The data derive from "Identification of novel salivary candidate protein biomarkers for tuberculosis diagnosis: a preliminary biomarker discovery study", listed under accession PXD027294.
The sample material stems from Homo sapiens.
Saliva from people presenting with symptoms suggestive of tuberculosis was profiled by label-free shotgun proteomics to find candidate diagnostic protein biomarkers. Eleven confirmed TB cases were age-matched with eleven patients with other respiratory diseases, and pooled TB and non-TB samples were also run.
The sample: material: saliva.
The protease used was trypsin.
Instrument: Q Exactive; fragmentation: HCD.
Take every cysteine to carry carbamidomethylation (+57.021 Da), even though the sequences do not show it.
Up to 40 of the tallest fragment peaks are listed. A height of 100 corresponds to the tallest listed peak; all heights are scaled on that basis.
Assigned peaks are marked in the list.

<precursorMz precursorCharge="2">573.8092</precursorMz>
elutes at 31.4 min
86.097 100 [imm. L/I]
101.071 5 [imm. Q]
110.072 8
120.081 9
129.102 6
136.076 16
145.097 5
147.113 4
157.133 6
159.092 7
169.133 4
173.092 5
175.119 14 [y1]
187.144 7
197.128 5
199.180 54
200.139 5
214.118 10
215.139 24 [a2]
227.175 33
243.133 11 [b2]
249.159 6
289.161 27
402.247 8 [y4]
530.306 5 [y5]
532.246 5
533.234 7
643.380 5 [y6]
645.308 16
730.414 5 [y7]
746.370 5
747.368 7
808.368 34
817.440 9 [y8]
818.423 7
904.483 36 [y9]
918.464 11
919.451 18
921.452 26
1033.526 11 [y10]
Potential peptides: {"IESSSLQGLGR": 0.98}
Mods: none
Formula: C47H83N15O18
Error: -0.2 ppm
Intensity explained: 40%
From protein: Pro-epidermal growth factor (EGF, P01133)
Precursor neutral mass: 1145.604 Da
Order not fixed by the main ion series: G8-G10